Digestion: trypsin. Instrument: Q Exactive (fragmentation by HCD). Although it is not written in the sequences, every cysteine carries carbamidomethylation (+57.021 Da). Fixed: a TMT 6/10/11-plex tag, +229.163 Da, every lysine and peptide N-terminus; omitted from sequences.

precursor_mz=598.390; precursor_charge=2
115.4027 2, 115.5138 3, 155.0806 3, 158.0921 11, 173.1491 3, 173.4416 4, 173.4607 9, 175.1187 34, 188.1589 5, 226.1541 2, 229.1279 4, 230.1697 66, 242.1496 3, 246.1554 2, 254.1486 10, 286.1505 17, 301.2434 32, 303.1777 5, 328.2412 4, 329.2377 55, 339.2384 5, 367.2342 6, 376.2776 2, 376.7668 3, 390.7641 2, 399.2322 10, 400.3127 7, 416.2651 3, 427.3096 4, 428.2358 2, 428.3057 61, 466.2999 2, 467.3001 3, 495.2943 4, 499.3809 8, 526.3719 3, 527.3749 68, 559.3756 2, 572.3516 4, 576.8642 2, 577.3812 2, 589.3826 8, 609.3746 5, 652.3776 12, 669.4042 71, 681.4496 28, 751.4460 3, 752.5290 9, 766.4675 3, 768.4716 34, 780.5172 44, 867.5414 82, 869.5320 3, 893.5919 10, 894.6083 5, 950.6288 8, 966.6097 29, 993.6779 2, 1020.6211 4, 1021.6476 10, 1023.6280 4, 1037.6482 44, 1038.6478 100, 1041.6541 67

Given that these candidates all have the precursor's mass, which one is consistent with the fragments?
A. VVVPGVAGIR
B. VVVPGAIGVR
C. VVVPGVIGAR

(C)
Series b and y, matched ions: 12 for A, 10 for B and 15 for C.

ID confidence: 0.99
Fragment matches: [(867.54, "y9"), (669.40, "y7"), (527.37, "b3"), (230.17, "intact tag"), (428.31, "b2"), (329.24, "b1"), (780.52, "b6"), (768.47, "y8"), (175.12, "y1"), (301.24, "a1"), (681.45, "b5"), (286.15, "y3-NH3"), (652.38, "y7-NH3"), (158.09, "y1-NH3"), (254.15, "int(VPG)"), (893.59, "b7"), (399.23, "y4-NH3"), (589.38, "prec-H2O²⁺"), (499.38, "a3"), (950.63, "b8"), (400.31, "a2"), (367.23, "int(PGVI)"), (303.18, "y3"), (229.13, "y2-NH3"), (495.29, "int(PGVIGA)"), (572.35, "y6"), (155.08, "int(PG)"), (416.27, "y4"), (242.15, "int(IGA)"), (751.45, "y8-NH3"), (246.16, "y2")]